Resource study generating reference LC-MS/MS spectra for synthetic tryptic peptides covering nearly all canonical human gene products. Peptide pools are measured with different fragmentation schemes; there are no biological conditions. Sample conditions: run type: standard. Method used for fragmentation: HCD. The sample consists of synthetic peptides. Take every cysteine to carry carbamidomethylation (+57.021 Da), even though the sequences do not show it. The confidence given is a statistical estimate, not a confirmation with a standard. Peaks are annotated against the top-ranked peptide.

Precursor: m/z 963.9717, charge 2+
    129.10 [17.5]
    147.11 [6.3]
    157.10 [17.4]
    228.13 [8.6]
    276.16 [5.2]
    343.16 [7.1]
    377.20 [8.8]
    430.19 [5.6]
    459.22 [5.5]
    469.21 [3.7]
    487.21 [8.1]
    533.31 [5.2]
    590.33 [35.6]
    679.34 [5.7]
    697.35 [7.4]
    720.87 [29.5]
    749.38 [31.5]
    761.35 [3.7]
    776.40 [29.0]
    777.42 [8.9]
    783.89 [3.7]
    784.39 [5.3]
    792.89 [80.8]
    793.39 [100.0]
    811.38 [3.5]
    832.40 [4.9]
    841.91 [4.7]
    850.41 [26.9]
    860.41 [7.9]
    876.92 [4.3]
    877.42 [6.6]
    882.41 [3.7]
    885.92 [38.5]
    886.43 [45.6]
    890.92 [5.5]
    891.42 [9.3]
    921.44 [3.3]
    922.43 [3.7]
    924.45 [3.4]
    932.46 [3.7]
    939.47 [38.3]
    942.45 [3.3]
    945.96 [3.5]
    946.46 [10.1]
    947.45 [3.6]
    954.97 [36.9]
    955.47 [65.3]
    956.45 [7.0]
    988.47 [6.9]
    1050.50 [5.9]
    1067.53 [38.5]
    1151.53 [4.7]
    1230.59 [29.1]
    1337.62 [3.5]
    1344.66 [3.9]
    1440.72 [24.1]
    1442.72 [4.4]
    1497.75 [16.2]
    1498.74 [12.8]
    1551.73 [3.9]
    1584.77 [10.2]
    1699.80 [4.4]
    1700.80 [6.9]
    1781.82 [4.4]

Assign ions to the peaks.
* 147.11 = y1
* 276.16 = y2
* 377.20 = y3
* 533.31 = y4
* 590.33 = y5
* 776.40 = y6
* 939.47 = y7
* 1067.53 = y8
* 1230.59 = y9
* 1440.72 = y11
* 720.87 = y11++
* 1497.75 = y12
* 749.38 = y12++
* 1584.77 = y13
* 792.89 = y13++
* 1699.80 = y14
* 850.41 = y14++
* 885.92 = y15++
* 157.10 = b2
* 228.13 = b3
* 343.16 = b4
* 430.19 = b5
* 487.21 = b6
* 697.35 = b8
* 860.41 = b9
* 988.47 = b10
* 1151.53 = b11
* 1337.62 = b12
* 890.92 = b16++
* 921.44 = y7-H2O
* 922.43 = y7-NH3
* 1050.50 = y8-NH3
* 783.89 = y13-H2O++
* 784.39 = y13-NH3++
* 841.91 = y14-NH3++
* 876.92 = y15-H2O++
* 877.42 = y15-NH3++
* 469.21 = b6-H2O
* 679.34 = b8-H2O
* 882.41 = b16-NH3++
* 129.10 = a2
* 459.22 = a6
* 954.97 = prec-H2O++
* 955.47 = prec-NH3++
* 793.39 = y13++ 13C
* 886.43 = y15++ 13C
* 891.42 = b16++ 13C
* 1700.80 = y14 13C

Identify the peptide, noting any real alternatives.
{"GVADSGPLYQYWGRTEK": 0.99}

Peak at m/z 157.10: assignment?
m/z 157.10 = b2; the first 2 residues (GV), charge 1+.